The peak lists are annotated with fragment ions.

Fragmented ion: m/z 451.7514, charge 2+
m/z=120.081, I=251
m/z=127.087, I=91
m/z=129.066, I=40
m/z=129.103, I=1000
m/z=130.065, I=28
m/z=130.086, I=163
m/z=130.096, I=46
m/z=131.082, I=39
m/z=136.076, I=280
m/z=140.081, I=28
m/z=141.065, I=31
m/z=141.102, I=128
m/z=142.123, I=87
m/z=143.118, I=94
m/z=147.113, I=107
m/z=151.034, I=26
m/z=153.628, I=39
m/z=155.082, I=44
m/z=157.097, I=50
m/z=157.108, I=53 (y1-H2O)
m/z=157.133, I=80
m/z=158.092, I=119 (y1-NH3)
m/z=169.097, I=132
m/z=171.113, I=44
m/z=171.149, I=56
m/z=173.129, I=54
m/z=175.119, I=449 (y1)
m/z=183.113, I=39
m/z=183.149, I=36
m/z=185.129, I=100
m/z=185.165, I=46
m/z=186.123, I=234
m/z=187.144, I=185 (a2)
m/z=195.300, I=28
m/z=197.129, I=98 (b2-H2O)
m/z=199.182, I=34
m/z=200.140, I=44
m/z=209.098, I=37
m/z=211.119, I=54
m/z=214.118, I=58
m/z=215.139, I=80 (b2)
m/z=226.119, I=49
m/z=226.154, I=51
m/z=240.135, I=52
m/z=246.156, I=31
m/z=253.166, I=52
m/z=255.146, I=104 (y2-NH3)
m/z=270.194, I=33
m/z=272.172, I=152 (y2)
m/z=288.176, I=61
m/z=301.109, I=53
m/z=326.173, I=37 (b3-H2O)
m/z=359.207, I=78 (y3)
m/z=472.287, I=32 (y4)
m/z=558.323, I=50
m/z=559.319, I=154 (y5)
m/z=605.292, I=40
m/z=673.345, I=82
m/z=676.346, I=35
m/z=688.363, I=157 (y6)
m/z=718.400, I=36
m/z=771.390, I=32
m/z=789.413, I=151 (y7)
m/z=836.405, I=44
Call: ITESLSPR (almost certain)
Chemical formula: C38H67N11O14
Mass error: +1.5 ppm
Share of listed intensity explained: 30%
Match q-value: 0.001
Order not shown by the fragments: none

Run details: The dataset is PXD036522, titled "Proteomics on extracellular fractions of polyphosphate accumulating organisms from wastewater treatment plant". An enrichment culture of polyphosphate accumulating organisms (dominated by Ca. Accumulibacter and Dechloromonas) was grown in an anaerobic-aerobic sequencing batch reactor simulating enhanced biological phosphate removal. The carbon source was switched to uniformly 13C-labelled acetate for 32 cycles (8 days), and biomass was sampled at the end of aerobic phases to follow 13C incorporation into extracellular polymeric substance proteins and estimate protein turnover. The sample: organism: polyphosphate accumulating organism enrichment (Ca. Accumulibacter, Dechloromonas); material: extracellular polymeric substances of enrichment biomass; treatment: 13C-acetate labelling; medium: mineral medium with acetate and yeast extract; setting: anaerobic-aerobic sequencing batch reactor, end of aerobic phase; extract: alkaline EPS extraction (0.1 M NaOH, 80 °C). The digesting enzyme was trypsin. Spectra were acquired by HCD fragmentation; the instrument was Q Exactive.